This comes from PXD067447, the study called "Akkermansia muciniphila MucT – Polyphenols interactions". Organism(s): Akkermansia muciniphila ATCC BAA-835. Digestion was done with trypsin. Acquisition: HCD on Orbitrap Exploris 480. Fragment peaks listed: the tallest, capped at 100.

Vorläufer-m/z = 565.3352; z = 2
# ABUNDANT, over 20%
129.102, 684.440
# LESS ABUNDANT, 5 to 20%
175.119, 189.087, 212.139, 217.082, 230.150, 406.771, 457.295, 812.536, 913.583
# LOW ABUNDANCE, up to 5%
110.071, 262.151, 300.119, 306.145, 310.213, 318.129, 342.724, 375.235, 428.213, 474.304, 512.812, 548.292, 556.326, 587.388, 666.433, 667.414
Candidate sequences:
- SETKPLVISR (99%)
Molecular formula: C49H88N14O16 | Precursor error: +4.9 ppm | Cleavages seen: 8 of 9 | Protein's organism: Akkermansia muciniphila | Measured neutral mass: 1128.656 Da | Specificity: one end was not made by the enzyme | Order not fixed by the main ion series: S1-E2
Ion assignments:
| m/z | ion |
|---|---|
| 175.119 | y(1) |
| 189.087 | a(2) |
| 212.139 | int TK-H2O |
| 217.082 | b(2) |
| 230.150 | int TK |
| 262.151 | y(2) |
| 300.119 | b(3)-H2O |
| 310.213 | int PLV |
| 318.129 | b(3) |
| 342.724 | y(6) 2+ |
| 375.235 | y(3) |
| 406.771 | y(7) 2+ |
| 428.213 | b(4)-H2O |
| 457.295 | y(8) 2+ |
| 474.304 | y(4) |
| 512.812 | y(9)-H2O 2+ |
| 556.326 | precursor-H2O 2+ |
| 587.388 | y(5) |
| 666.433 | y(6)-H2O |
| 667.414 | y(6)-NH3 |
| 684.440 | y(6) |
| 812.536 | y(7) |
| 913.583 | y(8) |